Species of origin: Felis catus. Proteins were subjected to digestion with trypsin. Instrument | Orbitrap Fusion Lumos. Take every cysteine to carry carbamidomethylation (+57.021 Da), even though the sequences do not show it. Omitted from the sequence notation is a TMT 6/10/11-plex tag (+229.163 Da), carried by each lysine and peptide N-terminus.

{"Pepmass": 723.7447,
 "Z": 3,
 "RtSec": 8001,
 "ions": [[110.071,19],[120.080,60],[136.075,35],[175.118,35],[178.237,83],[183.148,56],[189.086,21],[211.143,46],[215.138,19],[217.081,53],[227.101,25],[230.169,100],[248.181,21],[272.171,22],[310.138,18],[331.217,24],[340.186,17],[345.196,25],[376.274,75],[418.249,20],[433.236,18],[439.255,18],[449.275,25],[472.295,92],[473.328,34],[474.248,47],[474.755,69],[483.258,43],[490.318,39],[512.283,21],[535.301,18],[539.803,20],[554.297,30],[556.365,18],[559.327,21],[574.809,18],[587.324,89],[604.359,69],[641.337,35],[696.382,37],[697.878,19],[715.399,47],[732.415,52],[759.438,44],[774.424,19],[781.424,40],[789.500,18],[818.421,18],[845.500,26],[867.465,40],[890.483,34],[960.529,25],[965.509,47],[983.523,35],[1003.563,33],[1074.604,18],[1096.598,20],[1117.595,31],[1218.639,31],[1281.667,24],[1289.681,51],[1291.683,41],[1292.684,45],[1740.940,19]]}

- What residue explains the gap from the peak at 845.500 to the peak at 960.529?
  A gap of 115.029 fits aspartate (D), residue mass 115.027.

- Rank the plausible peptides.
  {"ELPPDTTLLDLQNNK": 0.99}

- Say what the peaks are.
  y1 at 376.27, y2 at 490.32, y3 at 604.36, y4 at 732.42, y5 at 845.50, y6 at 960.53, b2 at 472.30, b5 at 781.42, b7 at 983.52, b8 at 1096.60, y3-NH3 at 587.32, y4-NH3 at 715.40, b7-H2O at 965.51, a1 at 331.22, internal-PPD at 310.14, intact tag at 230.17